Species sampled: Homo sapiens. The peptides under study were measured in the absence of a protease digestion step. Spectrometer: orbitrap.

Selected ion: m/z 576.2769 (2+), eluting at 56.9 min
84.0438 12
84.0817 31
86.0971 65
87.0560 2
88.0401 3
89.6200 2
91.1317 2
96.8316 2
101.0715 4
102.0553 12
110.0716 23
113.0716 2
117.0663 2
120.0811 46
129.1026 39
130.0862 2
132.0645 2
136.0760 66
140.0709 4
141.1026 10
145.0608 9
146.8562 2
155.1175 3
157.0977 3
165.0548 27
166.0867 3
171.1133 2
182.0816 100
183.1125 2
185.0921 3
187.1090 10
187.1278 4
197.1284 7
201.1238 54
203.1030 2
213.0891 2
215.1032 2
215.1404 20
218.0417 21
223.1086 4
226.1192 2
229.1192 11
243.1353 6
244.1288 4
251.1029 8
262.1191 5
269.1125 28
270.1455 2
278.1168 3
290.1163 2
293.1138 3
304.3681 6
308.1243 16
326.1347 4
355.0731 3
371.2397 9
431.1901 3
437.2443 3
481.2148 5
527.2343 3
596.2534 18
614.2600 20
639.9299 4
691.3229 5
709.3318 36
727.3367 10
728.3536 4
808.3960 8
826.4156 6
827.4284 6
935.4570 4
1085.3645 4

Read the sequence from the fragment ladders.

Precursor neutral mass is 1150.539 Da (m/z 576.2769, charge state 2+).

y-ion series, C-terminus onward, starting at 19.018 (water plus a proton):
y1 182.0816: +163.0638 = Y
y2 269.1125: +87.0309 = S
y3 326.1347: +57.0222 = G
Delta (MH+ - last y): 825.41 = an unassigned stretch

The b ladder begins at 1.007 (a proton) and is read from the N-terminus:
b2 243.1353: +242.1280 = a mass that would fit E + L/I, or K + N
b4 527.2343: +284.0990 = a mass that would fit H + M(+15.99)
b5 614.2600: +87.0257 = S
b6 727.3367: +113.0767 = L/I
b7 826.4156: +99.0789 = V
From the last b ion up to MH+ less water: 307.12 = an unassigned stretch

That gives <gap 242.1280><gap 284.0990>SLVGSY; these steps do not settle the rest. Read L as L or I.

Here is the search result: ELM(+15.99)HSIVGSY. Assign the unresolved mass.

The gap of 242.1280 is EL, calculated 242.127.
The gap of 284.0990 is M(+15.99)H, calculated 284.094.
Its calculated mass is 1150.533 Da, and the precursor gives 1150.539.

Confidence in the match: very strong
Peak annotations:
| m/z | ion |
|---|---|
| 84.0438 | immonium E-H2O |
| 86.0971 | immonium L/I |
| 102.0553 | a1 |
| 110.0716 | immonium H |
| 117.0663 | int. GS-CO |
| 129.1026 | int. VG-CO |
| 136.0760 | immonium Y |
| 145.0608 | int. GS |
| 157.0977 | int. VG |
| 182.0816 | y1 |
| 183.1125 | int. SI-H2O |
| 201.1238 | int. SI |
| 215.1404 | a2 |
| 226.1192 | int. VGS-H2O |
| 243.1353 | b2 |
| 244.1288 | int. VGS |
| 251.1029 | y2-H2O |
| 269.1125 | y2 |
| 308.1243 | y3-H2O |
| 326.1347 | y3 |
| 527.2343 | b4 |
| 596.2534 | b5-H2O |
| 614.2600 | b5 |
| 709.3318 | b6-H2O |
| 727.3367 | b6 |
| 808.3960 | b7-H2O |
| 826.4156 | b7 |